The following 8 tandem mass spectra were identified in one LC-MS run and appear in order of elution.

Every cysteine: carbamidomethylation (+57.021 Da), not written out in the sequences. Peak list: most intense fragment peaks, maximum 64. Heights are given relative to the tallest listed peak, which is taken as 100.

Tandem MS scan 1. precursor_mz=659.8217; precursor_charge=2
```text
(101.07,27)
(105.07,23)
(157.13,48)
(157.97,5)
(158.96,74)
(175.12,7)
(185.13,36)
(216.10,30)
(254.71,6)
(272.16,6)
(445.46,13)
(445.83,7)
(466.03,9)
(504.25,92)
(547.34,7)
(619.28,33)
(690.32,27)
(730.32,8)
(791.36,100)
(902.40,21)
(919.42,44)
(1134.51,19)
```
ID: IASQQTADSQNR 0.99
Assignments:
Q immonium 101.07
a2 157.13
y1 175.12
b2 185.13
int SQ 216.10
b3 272.16
y4 504.25
y5 619.28
y6 690.32
y7 791.36
y8-NH3 902.40
y8 919.42
y10 1134.51

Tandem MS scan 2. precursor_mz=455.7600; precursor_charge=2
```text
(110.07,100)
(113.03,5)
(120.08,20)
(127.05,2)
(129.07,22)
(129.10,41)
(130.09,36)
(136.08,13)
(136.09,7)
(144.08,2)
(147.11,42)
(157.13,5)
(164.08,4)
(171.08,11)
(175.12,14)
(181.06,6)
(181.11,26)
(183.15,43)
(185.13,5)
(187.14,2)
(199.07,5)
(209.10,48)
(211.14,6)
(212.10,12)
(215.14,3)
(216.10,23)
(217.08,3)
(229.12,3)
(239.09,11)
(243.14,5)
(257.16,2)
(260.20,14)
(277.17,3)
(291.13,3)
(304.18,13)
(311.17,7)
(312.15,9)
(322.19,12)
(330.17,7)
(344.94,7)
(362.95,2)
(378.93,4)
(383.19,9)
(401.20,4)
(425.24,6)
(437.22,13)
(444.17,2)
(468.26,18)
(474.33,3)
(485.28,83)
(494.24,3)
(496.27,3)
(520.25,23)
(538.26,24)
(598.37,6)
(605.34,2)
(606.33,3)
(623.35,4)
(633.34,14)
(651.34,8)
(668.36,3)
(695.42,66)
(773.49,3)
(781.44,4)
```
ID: TNPIPNVR 0.99
Assignments:
y1 175.12
b2-NH3 199.07
b2 216.10
y4++ 243.14
y2-NH3 257.16
int PNV 311.17
y4-NH3 468.26
y4 485.28
y5 598.37
y6 695.42
Likely co-fragmented peptide: HAIDTLIK, charge 2, m/z 455.77; its peaks: y1 147.11, b2 209.10, y2 260.20, b3 322.19, b4 437.22, b5 538.26, b6 651.34

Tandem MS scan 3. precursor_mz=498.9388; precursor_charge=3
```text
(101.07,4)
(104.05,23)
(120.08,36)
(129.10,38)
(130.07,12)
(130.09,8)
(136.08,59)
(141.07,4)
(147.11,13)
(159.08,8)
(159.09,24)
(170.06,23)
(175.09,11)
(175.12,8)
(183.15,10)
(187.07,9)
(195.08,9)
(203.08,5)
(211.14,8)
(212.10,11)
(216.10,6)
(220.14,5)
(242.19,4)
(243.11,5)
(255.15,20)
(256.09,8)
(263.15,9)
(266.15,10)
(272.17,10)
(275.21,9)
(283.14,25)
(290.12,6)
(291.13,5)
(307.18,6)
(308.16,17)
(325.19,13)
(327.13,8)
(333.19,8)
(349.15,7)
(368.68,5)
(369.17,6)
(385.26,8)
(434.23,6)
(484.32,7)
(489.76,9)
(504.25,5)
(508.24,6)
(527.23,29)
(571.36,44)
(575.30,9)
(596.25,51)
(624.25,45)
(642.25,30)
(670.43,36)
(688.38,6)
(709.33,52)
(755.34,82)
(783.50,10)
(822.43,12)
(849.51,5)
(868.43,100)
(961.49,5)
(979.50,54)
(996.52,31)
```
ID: MADASAVIQGYIKK 0.90
Assignments:
Q immonium 101.07
M immonium 104.05
y1-H2O 129.10
y1-NH3 130.09
Y immonium 136.08
y1 147.11
a2 175.09
b2 203.08
y2 275.21
a3 290.12
y7 849.51
Likely co-fragmented peptide: NPLVSVLPR, charge 2, m/z 497.81; its peaks: y1 175.12, b2 212.10, y2 272.17, b3 325.19, y3 385.26, y4 484.32, y5 571.36, y6 670.43, y7 783.50

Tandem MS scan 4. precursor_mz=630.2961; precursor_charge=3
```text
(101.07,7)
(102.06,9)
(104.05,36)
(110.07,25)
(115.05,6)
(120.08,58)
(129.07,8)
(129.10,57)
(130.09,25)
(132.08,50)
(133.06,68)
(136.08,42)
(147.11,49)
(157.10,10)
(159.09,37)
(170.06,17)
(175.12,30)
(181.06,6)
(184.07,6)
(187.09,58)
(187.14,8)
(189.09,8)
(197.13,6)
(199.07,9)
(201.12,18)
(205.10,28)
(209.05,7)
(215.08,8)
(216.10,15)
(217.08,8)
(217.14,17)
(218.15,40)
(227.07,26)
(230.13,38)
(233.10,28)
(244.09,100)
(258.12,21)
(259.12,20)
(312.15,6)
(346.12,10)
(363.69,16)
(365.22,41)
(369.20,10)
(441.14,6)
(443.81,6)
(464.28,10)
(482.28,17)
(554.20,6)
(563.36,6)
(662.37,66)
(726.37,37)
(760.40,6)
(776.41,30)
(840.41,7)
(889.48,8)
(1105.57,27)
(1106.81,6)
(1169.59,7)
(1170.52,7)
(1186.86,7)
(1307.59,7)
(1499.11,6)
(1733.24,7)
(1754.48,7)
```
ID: DQMTMLSEINPM[Oxidation]LGHR 0.90
Assignments:
Q immonium 101.07
E immonium 102.06
M immonium 104.05
H immonium 110.07
y1 175.12
a2 216.10
b2-NH3 227.07
b2 244.09
y6++ 363.69
y3 369.20
y4 482.28
y6-CH4SO 662.37
y6 726.37
y7-CH4SO 776.41
y7 840.41
y10-CH4SO 1105.57

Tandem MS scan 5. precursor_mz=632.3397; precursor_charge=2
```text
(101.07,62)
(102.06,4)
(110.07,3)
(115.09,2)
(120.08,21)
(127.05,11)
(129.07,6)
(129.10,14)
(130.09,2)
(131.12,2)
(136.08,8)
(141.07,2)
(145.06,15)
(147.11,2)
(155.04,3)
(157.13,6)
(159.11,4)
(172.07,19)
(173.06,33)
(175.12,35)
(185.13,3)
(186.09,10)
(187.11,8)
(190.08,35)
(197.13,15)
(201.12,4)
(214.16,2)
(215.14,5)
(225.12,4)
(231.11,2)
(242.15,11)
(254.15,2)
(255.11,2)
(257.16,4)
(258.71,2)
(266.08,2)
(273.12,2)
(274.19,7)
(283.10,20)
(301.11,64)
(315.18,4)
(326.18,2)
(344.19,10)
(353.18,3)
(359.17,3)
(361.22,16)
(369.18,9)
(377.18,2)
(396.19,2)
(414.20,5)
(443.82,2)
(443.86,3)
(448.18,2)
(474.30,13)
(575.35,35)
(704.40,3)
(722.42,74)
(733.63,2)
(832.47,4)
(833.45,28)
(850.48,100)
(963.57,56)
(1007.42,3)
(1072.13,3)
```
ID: DGQLQFTLSVR 0.99
Assignments:
F immonium 120.08
a2 145.06
b2-H2O 155.04
int SV-CO 159.11
b2 173.06
y1 175.12
int GQ 186.09
int SV 187.11
int TL-H2O 197.13
int LS 201.12
int QL-CO 214.16
int TL 215.14
int QL 242.15
y2-NH3 257.16
a3 273.12
y2 274.19
b3-H2O 283.10
b3 301.11
y3-NH3 344.19
int QFT-H2O 359.17
y3 361.22
int QFT 377.18
b4-H2O 396.19
b4 414.20
y4 474.30
y5 575.35
y6 722.42
y7-H2O 832.47
y7-NH3 833.45
y7 850.48
y8 963.57

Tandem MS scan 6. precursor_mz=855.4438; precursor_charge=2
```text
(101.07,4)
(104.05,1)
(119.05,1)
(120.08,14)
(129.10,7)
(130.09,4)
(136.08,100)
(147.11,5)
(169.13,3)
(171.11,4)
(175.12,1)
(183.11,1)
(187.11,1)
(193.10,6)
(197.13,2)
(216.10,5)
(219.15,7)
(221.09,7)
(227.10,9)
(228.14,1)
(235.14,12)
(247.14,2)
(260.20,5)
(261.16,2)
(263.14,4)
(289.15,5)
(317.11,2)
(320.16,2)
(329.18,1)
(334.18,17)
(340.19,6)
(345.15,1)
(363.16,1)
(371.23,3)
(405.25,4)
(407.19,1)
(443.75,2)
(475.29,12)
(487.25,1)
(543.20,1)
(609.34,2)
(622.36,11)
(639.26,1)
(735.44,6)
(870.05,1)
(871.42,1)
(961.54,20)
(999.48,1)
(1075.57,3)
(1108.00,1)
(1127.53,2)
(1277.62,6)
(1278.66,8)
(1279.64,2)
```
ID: IGYVSDNPELFSQLK 0.99
Assignments:
Q immonium 101.07
F immonium 120.08
y1-H2O 129.10
y1-NH3 130.09
Y immonium 136.08
y1 147.11
b2 171.11
int VS 187.11
int GY-CO 193.10
int SQ 216.10
int GY 221.09
int PE 227.10
int YV-CO 235.14
y2 260.20
int LF 261.16
int YV 263.14
int SDN 317.11
int GYV 320.16
int SQL 329.18
b3 334.18
int PEL 340.19
y3-NH3 371.23
int GYVS 407.19
y4 475.29
int PELF 487.25
y5 622.36
y6 735.44
y8 961.54
y9 1075.57
y11 1277.62

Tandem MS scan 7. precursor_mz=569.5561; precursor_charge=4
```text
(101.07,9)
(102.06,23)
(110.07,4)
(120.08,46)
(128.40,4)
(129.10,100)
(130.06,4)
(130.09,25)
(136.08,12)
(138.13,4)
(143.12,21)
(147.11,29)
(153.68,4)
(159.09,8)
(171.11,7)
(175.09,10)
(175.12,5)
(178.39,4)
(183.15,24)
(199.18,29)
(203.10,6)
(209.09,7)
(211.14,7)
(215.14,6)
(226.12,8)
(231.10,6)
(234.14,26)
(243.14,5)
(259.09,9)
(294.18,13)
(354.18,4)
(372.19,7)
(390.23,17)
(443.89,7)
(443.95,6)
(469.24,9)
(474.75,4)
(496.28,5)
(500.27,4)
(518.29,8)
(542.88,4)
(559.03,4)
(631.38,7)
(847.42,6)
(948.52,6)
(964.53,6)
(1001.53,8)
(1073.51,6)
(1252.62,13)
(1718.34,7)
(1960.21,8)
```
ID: NKEPLTEEEIKFWIQGVSK 0.99
Assignments:
Q immonium 101.07
E immonium 102.06
F immonium 120.08
y1-H2O 129.10
y1-NH3 130.09
y1 147.11
W immonium 159.09
b2-NH3 226.12
y2 234.14
b2 243.14
b3-H2O 354.18
b3 372.19
y4 390.23
b4 469.24
y5-H2O 500.27
y5 518.29
y6 631.38
y8 964.53

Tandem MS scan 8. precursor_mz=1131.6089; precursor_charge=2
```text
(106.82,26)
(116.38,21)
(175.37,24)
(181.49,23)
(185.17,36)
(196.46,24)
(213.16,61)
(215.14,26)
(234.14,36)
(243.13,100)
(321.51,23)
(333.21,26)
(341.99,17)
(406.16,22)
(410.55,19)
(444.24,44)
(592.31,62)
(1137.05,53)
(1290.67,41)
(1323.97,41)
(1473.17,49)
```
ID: VILEEFLQGIEASQLCVVSK 0.90
Assignments:
a2 185.17
b2 213.16
y2 234.14
y3 333.21
int EEF 406.16
y5 592.31
y12 1290.67

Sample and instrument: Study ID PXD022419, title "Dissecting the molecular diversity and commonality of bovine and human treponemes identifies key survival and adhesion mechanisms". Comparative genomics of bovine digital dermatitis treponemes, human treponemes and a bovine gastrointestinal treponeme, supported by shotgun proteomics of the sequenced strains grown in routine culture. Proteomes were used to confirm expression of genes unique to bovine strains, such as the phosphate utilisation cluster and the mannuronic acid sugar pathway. Recorded for this sample: material: cell pellet. Protease for the digest: trypsin. Instrument: Q Exactive.